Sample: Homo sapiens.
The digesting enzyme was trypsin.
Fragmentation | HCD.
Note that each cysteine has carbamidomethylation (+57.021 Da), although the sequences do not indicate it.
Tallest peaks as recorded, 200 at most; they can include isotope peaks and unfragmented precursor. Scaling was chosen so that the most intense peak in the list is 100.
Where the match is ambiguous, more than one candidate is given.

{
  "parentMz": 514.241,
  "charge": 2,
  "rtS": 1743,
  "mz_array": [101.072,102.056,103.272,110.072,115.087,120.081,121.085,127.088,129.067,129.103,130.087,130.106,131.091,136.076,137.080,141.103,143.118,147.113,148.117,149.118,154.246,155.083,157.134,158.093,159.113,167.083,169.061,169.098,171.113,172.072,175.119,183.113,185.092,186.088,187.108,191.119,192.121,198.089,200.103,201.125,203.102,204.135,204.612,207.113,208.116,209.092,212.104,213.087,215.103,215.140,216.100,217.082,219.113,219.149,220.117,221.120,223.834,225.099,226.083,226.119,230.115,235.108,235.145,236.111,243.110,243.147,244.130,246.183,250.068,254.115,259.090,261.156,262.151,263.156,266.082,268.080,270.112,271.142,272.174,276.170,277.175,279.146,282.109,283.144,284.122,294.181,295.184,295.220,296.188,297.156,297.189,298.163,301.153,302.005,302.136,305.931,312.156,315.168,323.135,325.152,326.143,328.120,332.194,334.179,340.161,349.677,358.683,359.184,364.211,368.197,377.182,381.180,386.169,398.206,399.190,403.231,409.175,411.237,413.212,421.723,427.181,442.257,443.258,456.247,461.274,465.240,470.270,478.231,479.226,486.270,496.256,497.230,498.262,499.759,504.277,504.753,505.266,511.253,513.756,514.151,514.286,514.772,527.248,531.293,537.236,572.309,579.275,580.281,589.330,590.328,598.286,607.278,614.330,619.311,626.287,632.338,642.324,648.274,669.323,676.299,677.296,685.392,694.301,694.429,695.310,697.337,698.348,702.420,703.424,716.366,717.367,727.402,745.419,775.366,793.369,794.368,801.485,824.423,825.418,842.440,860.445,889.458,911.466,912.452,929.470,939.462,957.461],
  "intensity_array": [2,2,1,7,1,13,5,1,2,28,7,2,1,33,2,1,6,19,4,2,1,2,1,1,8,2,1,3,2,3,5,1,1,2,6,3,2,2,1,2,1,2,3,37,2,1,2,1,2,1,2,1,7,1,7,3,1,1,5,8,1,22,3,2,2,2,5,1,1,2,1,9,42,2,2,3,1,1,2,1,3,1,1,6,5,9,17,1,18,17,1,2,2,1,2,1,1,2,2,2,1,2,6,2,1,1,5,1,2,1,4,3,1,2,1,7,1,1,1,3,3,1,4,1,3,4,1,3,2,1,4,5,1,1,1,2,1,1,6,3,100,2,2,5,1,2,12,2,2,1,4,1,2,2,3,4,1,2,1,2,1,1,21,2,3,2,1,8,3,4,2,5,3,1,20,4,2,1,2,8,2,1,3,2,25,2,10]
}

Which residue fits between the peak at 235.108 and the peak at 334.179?
The gap equals 99.071 and corresponds to valine (V), which has a residue mass of 99.068.

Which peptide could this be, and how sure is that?
AYVDTTDSR
Confidence: firm, 99%

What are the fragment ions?
136.076 → imm(Y)
137.080 → imm(Y) iso1
158.093 → y1-NH3
175.119 → y1
207.113 → a2
208.116 → a2 iso1
235.108 → b2
236.111 → b2 iso1
262.151 → y2
263.156 → y2 iso1
334.179 → b3
377.182 → y3
478.231 → y4
579.275 → y5
580.281 → y5 iso1
694.301 → y6
695.310 → y6 iso1
775.366 → y7-H2O
793.369 → y7
794.368 → y7 iso1